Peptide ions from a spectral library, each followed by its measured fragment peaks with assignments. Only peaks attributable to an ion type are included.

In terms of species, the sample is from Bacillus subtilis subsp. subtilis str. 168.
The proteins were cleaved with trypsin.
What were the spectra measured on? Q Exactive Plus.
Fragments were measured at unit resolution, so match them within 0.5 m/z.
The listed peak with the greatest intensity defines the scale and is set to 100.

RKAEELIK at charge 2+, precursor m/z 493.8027
#1 147.09 / 10% (y1)
#2 242.23 / 3% (y2-H2O)
#3 260.20 / 6% (y2)
#4 285.33 / 8% (b2)
#5 364.21 / 16% (b6^2+)
#6 373.43 / 10% (y3)
#7 406.95 / 61% (y7-H2O^2+)
#8 420.77 / 8% (b7^2+)
#9 467.31 / 2% (b4-H2O)
#10 468.40 / 5% (b4-NH3)
#11 502.37 / 2% (y4)
#12 596.39 / 3% (b5-H2O)
#13 597.45 / 5% (b5-NH3)
#14 598.50 / 2% (b5-NH3 13C)
#15 614.45 / 48% (b5)
#16 615.59 / 7% (b5 13C)
#17 699.51 / 12% (a6)
#18 702.59 / 5% (y6)
#19 710.57 / 6% (b6-NH3)
#20 711.68 / 3% (b6-NH3 13C)
#21 727.50 / 74% (b6)
#22 728.69 / 23% (b6 13C)
#23 812.65 / 29% (a7 or y7-H2O)
#24 823.59 / 9% (b7-NH3)
#25 830.61 / 6% (y7)
#26 840.61 / 100% (b7)
#27 841.59 / 42% (b7 13C)
Conf.: very high, 99%

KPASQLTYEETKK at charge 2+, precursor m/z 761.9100
#1 279.17 / 24% (b3-H2O)
#2 366.22 / 4% (b4-H2O)
#3 376.23 / 9% (y3)
#4 384.19 / 4% (b4)
#5 487.39 / 8% (y4-H2O)
#6 505.37 / 14% (y4)
#7 613.96 / 8% (y10^2+)
#8 625.47 / 11% (b6)
#9 649.51 / 6% (y11^2+)
#10 689.16 / 48% (b12^2+ or y12-H2O^2+)
#11 698.08 / 100% (y12^2+)
#12 726.45 / 16% (b7)
#13 797.46 / 15% (y6)
#14 889.38 / 11% (b8)
#15 890.55 / 5% (b8 13C)
#16 898.49 / 24% (y7)
#17 899.56 / 11% (y7 13C)
#18 1000.37 / 6% (b9-H2O)
#19 1011.56 / 24% (y8)
#20 1012.53 / 9% (y8 13C)
#21 1018.67 / 22% (b9)
#22 1019.61 / 15% (b9 13C)
#23 1129.55 / 8% (b10-H2O)
#24 1130.55 / 10% (b10-NH3)
#25 1139.63 / 8% (y9)
#26 1147.52 / 35% (b10)
#27 1148.68 / 15% (b10 13C)
#28 1208.68 / 9% (y10-H2O)
#29 1226.65 / 44% (y10)
#30 1227.61 / 17% (y10 13C)
#31 1230.61 / 19% (b11-H2O)
#32 1248.45 / 43% (b11)
#33 1249.53 / 18% (b11 13C)
#34 1297.78 / 32% (y11)
#35 1298.74 / 6% (y11 13C)
#36 1358.62 / 7% (b12-H2O)
#37 1359.79 / 9% (b12-NH3)
#38 1360.72 / 4% (b12-NH3 13C)
#39 1376.75 / 22% (b12)
#40 1394.68 / 22% (y12)
#41 1395.66 / 14% (y12 13C)
Conf.: very high, 99%

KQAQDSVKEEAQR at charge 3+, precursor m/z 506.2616
#1 175.12 / 7% (y1)
#2 239.17 / 3% (b2-H2O)
#3 240.20 / 7% (b2-NH3)
#4 303.22 / 3% (y2)
#5 311.22 / 3% (b3-NH3)
#6 374.27 / 18% (y3)
#7 375.28 / 3% (y3 13C)
#8 380.92 / 28% (y6^2+)
#9 473.93 / 77% (y8^2+)
#10 531.50 / 4% (y9^2+)
#11 554.34 / 10% (b5-NH3)
#12 571.35 / 14% (b5)
#13 572.63 / 8% (b10^2+)
#14 614.29 / 10% (y5-H2O)
#15 631.13 / 94% (y11^2+)
#16 632.42 / 70% (y5)
#17 633.40 / 14% (y5 13C)
#18 695.16 / 100% (y12^2+)
#19 757.45 / 15% (b7)
#20 758.47 / 7% (b7 13C)
#21 760.47 / 24% (y6)
#22 761.44 / 9% (y6 13C)
#23 885.58 / 2% (b8)
#24 946.58 / 6% (y8)
#25 947.61 / 2% (y8 13C)
#26 1061.61 / 3% (y9)
Conf.: very high, 99%

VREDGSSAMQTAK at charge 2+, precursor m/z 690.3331
#1 239.31 / 14% (b2-NH3)
#2 319.26 / 16% (y3)
#3 367.25 / 9% (b3-H2O)
#4 385.36 / 12% (b3)
#5 412.33 / 8% (y8^2+)
#6 429.28 / 14% (y4-H2O)
#7 500.29 / 100% (b4)
#8 501.35 / 22% (b4 13C)
#9 626.38 / 26% (b6-H2O)
#10 713.44 / 7% (b7-H2O)
#11 802.38 / 65% (b8)
#12 803.47 / 24% (b8 13C)
#13 862.60 / 7% (y9-H2O)
#14 880.47 / 47% (y9)
#15 881.52 / 18% (y9 13C)
#16 933.45 / 79% (b9)
#17 934.41 / 28% (b9 13C)
#18 1033.54 / 8% (a10)
#19 1061.59 / 50% (b10)
#20 1062.57 / 19% (b10 13C)
#21 1124.53 / 22% (y11)
#22 1162.61 / 15% (b11)
#23 1163.65 / 7% (b11 13C)
#24 1233.60 / 34% (b12)
#25 1234.70 / 29% (b12 13C)
Conf.: very high, 99%